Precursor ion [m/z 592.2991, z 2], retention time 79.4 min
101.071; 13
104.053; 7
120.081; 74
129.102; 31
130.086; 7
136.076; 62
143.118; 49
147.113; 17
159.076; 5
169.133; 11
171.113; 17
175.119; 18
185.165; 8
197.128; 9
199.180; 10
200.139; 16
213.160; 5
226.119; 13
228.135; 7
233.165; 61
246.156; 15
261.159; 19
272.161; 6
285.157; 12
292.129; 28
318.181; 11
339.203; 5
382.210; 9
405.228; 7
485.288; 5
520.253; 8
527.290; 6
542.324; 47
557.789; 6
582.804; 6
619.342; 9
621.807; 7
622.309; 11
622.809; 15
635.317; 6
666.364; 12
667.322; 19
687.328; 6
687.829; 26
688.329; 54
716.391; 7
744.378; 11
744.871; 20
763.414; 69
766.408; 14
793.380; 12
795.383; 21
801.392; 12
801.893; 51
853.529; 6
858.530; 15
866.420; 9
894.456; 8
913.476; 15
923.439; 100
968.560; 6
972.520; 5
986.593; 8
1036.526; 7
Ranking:
#1 FLGAQFDMVR - confident, 99%
Chemical formula: C54H82N14O14S
Monoisotopic mass: 1182.5856 Da
Intensity explained: 31%
Cleavages seen: 8 of 9
Source protein: Alanine racemase (DWZ32_10045, A0A3E4KTX7)
Location: 688-697
Species: Bacteroides intestinalis
Precursor neutral mass: 1182.584 Da
Stretches of unproven order: M8-V9
Fragment matches:
imm Q	101.071
imm M	104.053
imm F	120.081
y1+	175.119
a2+	233.165
b2+	261.159
b3+	318.181
y3+	405.228
y4+	520.253
y5+	667.322
y6+	795.383
y7+	866.420
y8+	923.439
y9+	1036.526
Probably co-isolated: AGYMPPFFQK (2+, m/z 593.29): y1+ 147.113, b3+ 292.129, y5+ 666.364, y6+ 763.414, y7+ 894.456

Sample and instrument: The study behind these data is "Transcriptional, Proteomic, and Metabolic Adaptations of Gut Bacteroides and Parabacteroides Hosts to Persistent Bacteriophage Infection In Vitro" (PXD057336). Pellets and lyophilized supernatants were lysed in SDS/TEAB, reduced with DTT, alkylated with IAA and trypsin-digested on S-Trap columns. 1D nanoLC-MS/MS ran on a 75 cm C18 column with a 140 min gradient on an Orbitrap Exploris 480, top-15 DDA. Enzyme: trypsin. Fragmentation was carried out by HCD, with Orbitrap Exploris 480 as the instrument.